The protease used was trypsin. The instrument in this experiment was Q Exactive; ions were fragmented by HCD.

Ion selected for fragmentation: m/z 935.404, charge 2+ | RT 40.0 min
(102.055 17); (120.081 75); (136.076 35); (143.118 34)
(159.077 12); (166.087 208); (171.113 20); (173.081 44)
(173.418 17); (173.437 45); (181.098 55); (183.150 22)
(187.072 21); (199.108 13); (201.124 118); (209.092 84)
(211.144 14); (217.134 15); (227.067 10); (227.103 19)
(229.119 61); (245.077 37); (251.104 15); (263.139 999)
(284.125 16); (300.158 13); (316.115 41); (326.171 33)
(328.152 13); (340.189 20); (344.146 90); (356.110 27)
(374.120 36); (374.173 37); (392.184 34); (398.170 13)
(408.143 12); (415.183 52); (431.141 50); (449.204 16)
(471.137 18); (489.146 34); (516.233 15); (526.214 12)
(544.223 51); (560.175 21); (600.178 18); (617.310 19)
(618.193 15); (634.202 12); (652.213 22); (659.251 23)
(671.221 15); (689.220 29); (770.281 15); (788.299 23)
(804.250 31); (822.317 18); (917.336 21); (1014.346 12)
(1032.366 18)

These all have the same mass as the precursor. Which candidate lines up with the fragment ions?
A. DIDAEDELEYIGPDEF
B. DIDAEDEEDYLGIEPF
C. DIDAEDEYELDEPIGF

Select B (DIDAEDEEDYLGIEPF).

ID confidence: 0.99
Annotation:
mz,ion
102.06,Imm-E
120.08,Imm-F
136.08,Imm-Y
143.12,LG-28 internal
159.08,DA-28 internal
166.09,y1
171.11,LG internal
187.07,DA internal
199.11,EP-28 internal
201.12,a2
209.09,EP-18 internal
227.07,ED-18 internal
227.10,EP internal
229.12,b2
245.08,ED internal
263.14,y2
300.16,IDA internal
316.12,DAE internal
340.19,IEP internal
344.15,b3
356.11,EDE-18 internal
374.12,EDE internal
374.17,y3-18
392.18,y3
408.14,EDY internal
415.18,b4
431.14,DAED internal
449.20,DYLG internal
489.15,DEED internal
516.23,a5
526.21,b5-18
544.22,b5
659.25,b6
770.28,b7-18
788.30,b7
917.34,b8
1014.35,b9-18
1032.37,b9